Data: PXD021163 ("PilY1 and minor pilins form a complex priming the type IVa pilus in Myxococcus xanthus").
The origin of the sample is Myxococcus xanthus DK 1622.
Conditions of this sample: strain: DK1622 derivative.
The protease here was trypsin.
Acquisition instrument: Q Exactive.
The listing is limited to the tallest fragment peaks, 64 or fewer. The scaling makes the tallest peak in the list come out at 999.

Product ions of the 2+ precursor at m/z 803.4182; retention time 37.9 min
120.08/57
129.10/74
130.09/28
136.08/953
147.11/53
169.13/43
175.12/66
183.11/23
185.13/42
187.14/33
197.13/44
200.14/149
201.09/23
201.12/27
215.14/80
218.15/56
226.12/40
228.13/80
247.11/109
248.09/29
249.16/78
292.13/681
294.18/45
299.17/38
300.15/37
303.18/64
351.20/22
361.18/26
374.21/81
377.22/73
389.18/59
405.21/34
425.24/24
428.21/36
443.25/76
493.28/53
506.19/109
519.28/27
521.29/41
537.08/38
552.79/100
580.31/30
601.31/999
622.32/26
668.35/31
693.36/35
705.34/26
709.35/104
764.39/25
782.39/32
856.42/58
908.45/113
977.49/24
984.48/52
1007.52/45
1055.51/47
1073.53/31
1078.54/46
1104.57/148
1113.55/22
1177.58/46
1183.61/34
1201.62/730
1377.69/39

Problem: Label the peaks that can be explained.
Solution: y(1)+ +K 147.11; y(2)+ +A 218.15; y(4)+ +FQ 493.28; y(5)+ +E 622.32; y(6)+ +A 693.36; y(7)+ +A 764.39; y(9)+ +GS 908.45; y(10)+ +V 1007.52; y(11)+ +P 1104.57; y(11)++ 552.79; y(12)+ +P 1201.62; y(12)++ 601.31; b(3)+ +GAY 292.13; b(4)+ +I 405.21; b(12)+ 1113.55; y(1)-H2O+ 129.10; y(1)-NH3+ 130.09; y(2)-H2O+ 200.14; y(2)-NH3+ 201.12; y(12)-H2O+ 1183.61; a(4)+ 377.22; int. PV-CO 169.13; int. PV 197.13; int. AE 201.09; int. PPV 294.18; int. PPVG 351.20; Imm-F 120.08; Imm-Y 136.08

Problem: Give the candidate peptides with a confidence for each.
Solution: GAYIPPVGSAAEFQAK, almost certain